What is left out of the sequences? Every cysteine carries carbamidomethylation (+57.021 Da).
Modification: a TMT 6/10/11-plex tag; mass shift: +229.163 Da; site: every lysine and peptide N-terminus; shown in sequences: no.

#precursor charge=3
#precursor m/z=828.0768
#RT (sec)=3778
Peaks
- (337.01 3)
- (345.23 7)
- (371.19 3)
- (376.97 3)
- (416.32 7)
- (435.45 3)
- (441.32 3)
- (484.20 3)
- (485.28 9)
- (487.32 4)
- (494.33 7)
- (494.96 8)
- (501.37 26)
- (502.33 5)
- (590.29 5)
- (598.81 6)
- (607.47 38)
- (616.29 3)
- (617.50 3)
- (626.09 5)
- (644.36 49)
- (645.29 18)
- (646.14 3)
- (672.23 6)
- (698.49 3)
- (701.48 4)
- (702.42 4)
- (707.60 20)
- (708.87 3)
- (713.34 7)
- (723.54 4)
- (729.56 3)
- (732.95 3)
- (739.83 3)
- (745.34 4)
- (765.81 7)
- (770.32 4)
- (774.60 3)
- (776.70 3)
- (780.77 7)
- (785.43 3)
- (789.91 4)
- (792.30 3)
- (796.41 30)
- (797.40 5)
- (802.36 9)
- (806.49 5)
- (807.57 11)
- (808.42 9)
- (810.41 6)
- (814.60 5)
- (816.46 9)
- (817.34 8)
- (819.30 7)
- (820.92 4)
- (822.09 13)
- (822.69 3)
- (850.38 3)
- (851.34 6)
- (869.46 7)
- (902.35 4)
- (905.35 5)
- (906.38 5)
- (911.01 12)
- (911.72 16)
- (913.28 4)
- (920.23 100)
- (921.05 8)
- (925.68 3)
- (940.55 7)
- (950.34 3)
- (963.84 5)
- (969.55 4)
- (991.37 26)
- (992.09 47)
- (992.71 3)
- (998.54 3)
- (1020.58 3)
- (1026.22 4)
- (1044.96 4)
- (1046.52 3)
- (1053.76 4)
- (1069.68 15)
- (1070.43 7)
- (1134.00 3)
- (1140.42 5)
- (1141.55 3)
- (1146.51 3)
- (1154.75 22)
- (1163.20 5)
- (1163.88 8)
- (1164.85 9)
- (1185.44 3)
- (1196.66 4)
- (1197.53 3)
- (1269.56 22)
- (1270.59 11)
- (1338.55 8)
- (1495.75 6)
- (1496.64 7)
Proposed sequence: DALDGPAAEAEPEHSFDGLRR
Est. probability: 99%
Competing matches: none
Calculated mass: 2481.2087 Da
Backbone bonds with an ion: 12 of 20
From protein: Plectin (PLEC, Q15149)
Stretches of unproven order: L3-D4, P6-A7, A10-E11, P12-E13, S15-D17, G18-R20
Fragment matches:
345.23 → b1
416.32 → b2
501.37 → y4
502.33 → y4 M+1
607.47 → y10++
644.36 → b4
645.29 → b4 M+1
701.48 → b5
707.60 → y12++
807.57 → y14++
822.09 → precursor-H2O+++
850.38 → y7
869.46 → b7
911.01 → y17-H2O++
920.23 → y17++
940.55 → b8
991.37 → b17++
1069.68 → y20++ or b9
1154.75 → b20++
1269.56 → b11
1270.59 → b11 M+1
1495.75 → b13

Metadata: The sample comes from Homo sapiens. Protease used: trypsin. The measurements used Orbitrap Fusion Lumos as the mass spectrometer and CID for fragmentation. Expect fragment mass errors of up to 0.5 m/z.